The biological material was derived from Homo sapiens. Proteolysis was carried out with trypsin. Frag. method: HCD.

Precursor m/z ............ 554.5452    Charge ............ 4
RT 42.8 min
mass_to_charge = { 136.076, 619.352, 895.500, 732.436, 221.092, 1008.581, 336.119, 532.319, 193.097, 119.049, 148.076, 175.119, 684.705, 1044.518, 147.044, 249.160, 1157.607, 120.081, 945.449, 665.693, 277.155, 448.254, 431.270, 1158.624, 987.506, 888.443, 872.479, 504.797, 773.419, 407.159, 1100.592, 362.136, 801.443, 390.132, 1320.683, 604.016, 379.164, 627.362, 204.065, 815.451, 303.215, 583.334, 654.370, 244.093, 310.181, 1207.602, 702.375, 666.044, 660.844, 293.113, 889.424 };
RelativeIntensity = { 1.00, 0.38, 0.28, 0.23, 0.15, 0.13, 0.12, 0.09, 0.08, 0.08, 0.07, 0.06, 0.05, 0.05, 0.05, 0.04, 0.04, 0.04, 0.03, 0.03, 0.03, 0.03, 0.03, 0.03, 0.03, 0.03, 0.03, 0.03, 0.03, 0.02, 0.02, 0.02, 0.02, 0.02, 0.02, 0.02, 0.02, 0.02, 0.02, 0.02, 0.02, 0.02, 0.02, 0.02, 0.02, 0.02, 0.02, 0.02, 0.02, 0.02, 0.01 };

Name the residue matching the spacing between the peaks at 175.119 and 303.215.
The step is 128.096; lysine (K) has residue mass 128.095 and matches it.

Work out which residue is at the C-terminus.
Arginine, R.

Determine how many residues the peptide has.
It has 19 residues.

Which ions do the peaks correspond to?
175.12 [y1], 303.22 [y2], 431.27 [y3], 532.32 [y4], 619.35 [y5], 310.18 [y5 2+], 732.44 [y6], 895.50 [y7], 448.25 [y7 2+], 1008.58 [y8], 504.80 [y8 2+], 627.36 [y16 3+], 665.69 [y17 3+], 684.71 [y18 3+], 221.09 [b2], 336.12 [b3], 407.16 [b4], 1207.60 [b11], 1320.68 [b12], 660.84 [b12 2+], 193.10 [a2], 379.16 [a4], 244.09 [int(GDA)], 249.16 [int(LY-CO)], 277.16 [int(LY)], 120.08 [immonium F], 136.08 [immonium Y]

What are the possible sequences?
YGDAFIRGNNVLYISTQKR (99%)

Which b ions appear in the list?
b2, b3, b4, b11 and b12.